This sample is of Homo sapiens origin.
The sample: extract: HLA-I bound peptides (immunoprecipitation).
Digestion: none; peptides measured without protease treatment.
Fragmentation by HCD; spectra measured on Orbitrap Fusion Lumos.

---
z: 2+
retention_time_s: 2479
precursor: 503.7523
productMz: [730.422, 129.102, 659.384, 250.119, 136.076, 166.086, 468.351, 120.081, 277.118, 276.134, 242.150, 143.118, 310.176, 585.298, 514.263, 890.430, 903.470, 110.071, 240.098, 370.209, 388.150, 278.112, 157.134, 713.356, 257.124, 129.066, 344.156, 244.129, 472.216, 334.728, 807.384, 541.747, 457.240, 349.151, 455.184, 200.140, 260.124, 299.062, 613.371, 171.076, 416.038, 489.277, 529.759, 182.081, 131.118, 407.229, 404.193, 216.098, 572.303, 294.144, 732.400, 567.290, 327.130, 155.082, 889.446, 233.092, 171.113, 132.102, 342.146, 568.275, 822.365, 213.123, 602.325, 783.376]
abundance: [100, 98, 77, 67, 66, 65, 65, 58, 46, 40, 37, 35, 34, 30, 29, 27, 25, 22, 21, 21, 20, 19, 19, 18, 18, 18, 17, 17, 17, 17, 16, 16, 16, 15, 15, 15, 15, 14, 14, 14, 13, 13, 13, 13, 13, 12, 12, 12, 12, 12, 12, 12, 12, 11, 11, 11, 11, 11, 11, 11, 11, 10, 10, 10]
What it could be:
- LQQSGAQQF: 99%
Elemental formula: C43H67N13O15 | Theoretical neutral mass: 1005.4880 Da | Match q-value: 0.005 | Organism: Homo sapiens | Neutral mass: 1005.490 Da
Assigned peaks: 166.086 -> y1; 120.081 -> immonium F; 277.118 -> y2-NH3; 276.134 -> y2-H2O; 242.150 -> b2; 585.298 -> b6; 514.263 -> b5; 370.209 -> b3; 713.356 -> b7; 257.124 -> int. GAQ; 344.156 -> int. QQS; 457.240 -> b4; 404.193 -> y3-H2O; 216.098 -> int. SGA; 294.144 -> y2; 567.290 -> b6-H2O; 568.275 -> b6-NH3